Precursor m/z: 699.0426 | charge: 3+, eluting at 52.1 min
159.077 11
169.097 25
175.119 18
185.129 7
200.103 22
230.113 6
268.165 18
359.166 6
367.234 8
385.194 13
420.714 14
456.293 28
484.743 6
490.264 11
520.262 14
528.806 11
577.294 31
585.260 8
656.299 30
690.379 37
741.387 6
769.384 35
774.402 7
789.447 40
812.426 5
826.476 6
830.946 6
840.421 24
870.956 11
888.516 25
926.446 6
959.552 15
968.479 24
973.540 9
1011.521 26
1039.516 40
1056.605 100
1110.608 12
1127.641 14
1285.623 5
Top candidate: SRDPEALAQAPAVVLSSVER
Estimated confidence: firm
Theoretical neutral mass: 2094.1069 Da | Backbone bonds with an ion: 14 of 19 | Organism: Frankia alni | Measured neutral mass: 2094.106 Da | Order not fixed by the main ion series: S1-D3, P4-E5, S17-E19
Matched peaks:
169.097 → int AP
175.119 → y1
185.129 → int AL
200.103 → int AQ
268.165 → int PAV
359.166 → b3
367.234 → int PAVV
385.194 → b7(2+)
420.714 → b8(2+)
484.743 → b9(2+)
490.264 → y4
520.262 → b10(2+)
528.806 → y10(2+)
577.294 → y5
585.260 → b5
656.299 → b6
690.379 → y6
741.387 → a7
769.384 → b7
789.447 → y7
812.426 → a8
840.421 → b8
888.516 → y8
959.552 → y9
968.479 → b9
1011.521 → a10
1039.516 → b10
1056.605 → y10
1110.608 → y11-17
1127.641 → y11
Probable second peptide in the scan: SAAQPDAAYIHFVGVDPALR [z=3] - b2 159.077, b3 230.113, y4 456.293, y8 826.476, y9 973.540

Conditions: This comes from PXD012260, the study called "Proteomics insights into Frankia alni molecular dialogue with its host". Source organism: Frankia alni ACN14a. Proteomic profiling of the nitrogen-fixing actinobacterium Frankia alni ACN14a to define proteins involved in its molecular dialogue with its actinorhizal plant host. Sample details: strain: ACN14a. The sample was digested using trypsin. MS/MS acquired on Q Exactive.